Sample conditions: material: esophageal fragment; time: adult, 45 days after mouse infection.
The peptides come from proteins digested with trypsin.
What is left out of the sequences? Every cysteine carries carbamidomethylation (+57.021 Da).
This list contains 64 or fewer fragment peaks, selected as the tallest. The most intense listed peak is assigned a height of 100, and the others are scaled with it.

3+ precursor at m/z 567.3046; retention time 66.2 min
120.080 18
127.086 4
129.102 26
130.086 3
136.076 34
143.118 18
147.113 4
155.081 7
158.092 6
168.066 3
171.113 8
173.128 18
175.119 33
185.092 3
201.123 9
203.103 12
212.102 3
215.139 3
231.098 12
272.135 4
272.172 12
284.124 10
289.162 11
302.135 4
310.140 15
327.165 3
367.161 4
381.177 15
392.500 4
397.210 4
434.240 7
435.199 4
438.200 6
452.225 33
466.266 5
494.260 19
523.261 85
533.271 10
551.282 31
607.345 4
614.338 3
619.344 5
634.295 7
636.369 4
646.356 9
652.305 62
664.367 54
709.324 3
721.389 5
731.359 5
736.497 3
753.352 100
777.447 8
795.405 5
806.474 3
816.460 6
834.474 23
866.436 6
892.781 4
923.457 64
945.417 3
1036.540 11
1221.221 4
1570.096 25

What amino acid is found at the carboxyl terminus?
R = arginine.

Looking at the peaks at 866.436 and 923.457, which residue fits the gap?
Between the peaks lies a gap of 57.021, matching glycine (G), for which the residue mass is 57.021.

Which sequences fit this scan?
LGPPDAILGITEAYNR
ID confidence: very high

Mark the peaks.
y(1): 175.12
y(2): 289.16
y(3): 452.23
y(4): 523.26
y(5): 652.31
y(6): 753.35
y(7): 866.44
y(8): 923.46
y(9): 1036.54
b(2): 171.11
b(6): 551.28
b(7): 664.37
b(8): 777.45
b(9): 834.47
y(1)-17: 158.09
y(2)-17: 272.14
y(3)-17: 435.20
y(5)-18: 634.30
b(6)-18: 533.27
b(7)-18: 646.36
b(9)-18: 816.46
a(2): 143.12
a(7): 636.37
a(9): 806.47
internal GP-28: 127.09
internal GP: 155.08
internal TE-28: 203.10
internal IT: 215.14
internal TE: 231.10
internal PDA: 284.12
internal TEA: 302.14
internal PPD: 310.14
internal GPPD: 367.16
internal PPDA: 381.18
internal PDAI: 397.21
internal PPDAI: 494.26
internal PPDAIL: 607.35
Imm-Y: 136.08